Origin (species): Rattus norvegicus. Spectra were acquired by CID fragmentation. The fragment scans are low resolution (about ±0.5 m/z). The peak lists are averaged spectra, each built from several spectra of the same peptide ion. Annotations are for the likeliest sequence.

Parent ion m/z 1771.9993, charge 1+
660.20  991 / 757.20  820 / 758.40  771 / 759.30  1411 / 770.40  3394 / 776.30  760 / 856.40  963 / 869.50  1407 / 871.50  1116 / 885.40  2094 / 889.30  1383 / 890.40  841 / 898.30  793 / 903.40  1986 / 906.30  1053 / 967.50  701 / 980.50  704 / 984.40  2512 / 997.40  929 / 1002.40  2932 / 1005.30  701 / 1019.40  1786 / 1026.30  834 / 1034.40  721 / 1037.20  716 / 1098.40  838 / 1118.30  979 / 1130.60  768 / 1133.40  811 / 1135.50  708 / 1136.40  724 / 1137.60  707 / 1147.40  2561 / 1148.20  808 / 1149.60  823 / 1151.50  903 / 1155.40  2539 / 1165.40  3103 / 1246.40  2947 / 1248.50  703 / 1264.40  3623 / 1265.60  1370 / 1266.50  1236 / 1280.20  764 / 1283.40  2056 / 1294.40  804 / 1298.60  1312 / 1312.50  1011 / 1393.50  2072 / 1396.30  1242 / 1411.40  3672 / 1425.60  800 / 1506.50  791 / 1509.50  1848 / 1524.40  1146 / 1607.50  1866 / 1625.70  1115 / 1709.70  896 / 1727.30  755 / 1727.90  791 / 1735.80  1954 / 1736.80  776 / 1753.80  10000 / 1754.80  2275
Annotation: 770.40 y6, 997.40 y8, 1098.40 y9, 1155.40 y10, 1283.40 y11, 1509.50 y13, 903.40 b8, 1002.40 b9, 1165.40 b10, 1264.40 b11, 1411.40 b12, 1625.70 b14, 757.20 b7-18, 885.40 b8-18, 984.40 b9-18, 1147.40 b10-18, 1246.40 b11-18, 1393.50 b12-18, 1753.80 p-18, 1265.60 b11 13C
Peptide call: VYLIQGTQVYVFLTK
P(correct): 0.99
PTMs: none; Elemental formula: C86H134N18O22; Explained intensity: 54%; Cleavages seen: 11 of 14; Protein match: Hemopexin (Hpx, P20059); Residues: 316-330; Order taken from the database: V1-Y2, L13-T14